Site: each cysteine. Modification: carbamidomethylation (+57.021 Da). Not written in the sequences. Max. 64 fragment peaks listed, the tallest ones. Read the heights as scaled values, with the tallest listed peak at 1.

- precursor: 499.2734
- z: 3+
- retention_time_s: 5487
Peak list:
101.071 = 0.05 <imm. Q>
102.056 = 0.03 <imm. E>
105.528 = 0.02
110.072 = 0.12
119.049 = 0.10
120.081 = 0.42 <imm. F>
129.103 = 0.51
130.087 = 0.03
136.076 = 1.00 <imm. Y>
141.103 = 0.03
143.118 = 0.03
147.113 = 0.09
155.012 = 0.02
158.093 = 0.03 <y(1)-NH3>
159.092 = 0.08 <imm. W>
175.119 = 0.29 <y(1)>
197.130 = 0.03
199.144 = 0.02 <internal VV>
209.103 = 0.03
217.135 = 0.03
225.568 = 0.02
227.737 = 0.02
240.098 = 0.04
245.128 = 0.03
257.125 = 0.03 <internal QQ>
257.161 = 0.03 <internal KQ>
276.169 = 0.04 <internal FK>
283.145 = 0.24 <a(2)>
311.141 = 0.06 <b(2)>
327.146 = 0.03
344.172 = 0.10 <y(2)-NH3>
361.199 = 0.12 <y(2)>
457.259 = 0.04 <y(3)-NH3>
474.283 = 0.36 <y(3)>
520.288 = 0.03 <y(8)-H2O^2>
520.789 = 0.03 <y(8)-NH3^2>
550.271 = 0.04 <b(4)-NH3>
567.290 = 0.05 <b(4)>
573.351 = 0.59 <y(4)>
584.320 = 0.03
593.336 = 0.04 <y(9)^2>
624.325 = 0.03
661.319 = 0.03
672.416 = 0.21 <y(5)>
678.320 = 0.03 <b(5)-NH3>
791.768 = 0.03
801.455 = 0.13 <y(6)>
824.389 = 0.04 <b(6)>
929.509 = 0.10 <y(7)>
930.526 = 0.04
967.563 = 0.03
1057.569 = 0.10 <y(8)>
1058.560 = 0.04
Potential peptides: {"YFKQQEVVLWR": 0.99}
Calculated monoisotopic mass: 1494.7983 Da
Source protein: Vacuolar protein sorting-associated protein 26B (VPS26B, Q4G0F5)
Protein positions: 284-294
Taxon: Homo sapiens
Residues the ladder does not order: Y1-F2

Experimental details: The specimen is from Homo sapiens. Experimental condition: material: peripheral blood mononuclear cells; treatment: inflammatory stimulation plus dexamethasone; extract: cytoplasmic proteins. The sample was digested using trypsin. Fragmentation: HCD.